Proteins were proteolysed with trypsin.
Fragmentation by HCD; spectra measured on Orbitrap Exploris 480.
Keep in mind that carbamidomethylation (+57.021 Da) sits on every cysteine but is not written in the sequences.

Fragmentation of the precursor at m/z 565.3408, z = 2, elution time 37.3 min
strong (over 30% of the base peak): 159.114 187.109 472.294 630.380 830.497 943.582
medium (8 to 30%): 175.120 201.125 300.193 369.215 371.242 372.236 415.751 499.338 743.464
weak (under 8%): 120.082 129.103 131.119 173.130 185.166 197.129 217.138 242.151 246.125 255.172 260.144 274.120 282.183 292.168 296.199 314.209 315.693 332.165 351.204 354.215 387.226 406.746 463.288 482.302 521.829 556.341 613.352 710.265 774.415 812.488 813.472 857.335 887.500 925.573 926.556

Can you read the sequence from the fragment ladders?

The precursor's neutral mass is 1128.667 Da, given m/z 565.3408 and charge 2+.

From a start of water plus a proton (19.018), the y ions read from the C-terminal end:
y1 175.120: +156.102 = R
y3 371.242: +196.122 = perhaps P + V (order unknown)
y4 499.338: +128.096 = K
y5 630.380: +131.042 = M
y6 743.464: +113.084 = L/I
y7 830.497: +87.033 = S
y8 943.582: +113.085 = L/I
Spacing between the final y ion and MH+: 186.09 = perhaps W, or S + V (order unknown)

b series | from N-terminus | start H+ (1.007):
b2 187.109: +186.102 = perhaps S + V (order unknown)
b3 300.193: +113.084 = L/I
b4 387.226: +87.033 = S

What the steps support is [186.102 Da]LSLMK[196.122 Da]R; they leave the rest open. Read L as L or I.

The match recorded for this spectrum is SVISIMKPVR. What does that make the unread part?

SV accounts for the 186.102 gap (calc. 186.100).
PV accounts for the 196.122 gap (calc. 196.121).
Its calculated mass is 1128.669 Da, and the precursor gives 1128.667.

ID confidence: 0.99
Fragment ions: 830.497 y(7); 159.114 a(2); 630.380 y(5); 943.582 y(8); 187.109 b(2); 472.294 y(8)++; 415.751 y(7)++; 743.464 y(6); 371.242 y(3); 499.338 y(4); 369.215 b(4)-H2O; 201.125 IS internal; 300.193 b(3); 175.120 y(1); 372.236 y(6)++; 173.130 IS-CO internal; 387.226 b(4); 296.199 ISI-H2O internal; 354.215 y(3)-NH3; 260.144 MK internal; 813.472 y(7)-NH3; 482.302 b(5)-H2O; 463.288 y(8)-H2O++; 521.829 y(9)++; 314.209 ISI internal; 613.352 y(5)-NH3; 926.556 y(8)-NH3; 812.488 y(7)-H2O; 315.693 y(5)++; 406.746 y(7)-H2O++; 925.573 y(8)-H2O; 282.183 b(3)-H2O; 332.165 SIM internal; 556.341 parent-H2O++; 197.129 PV internal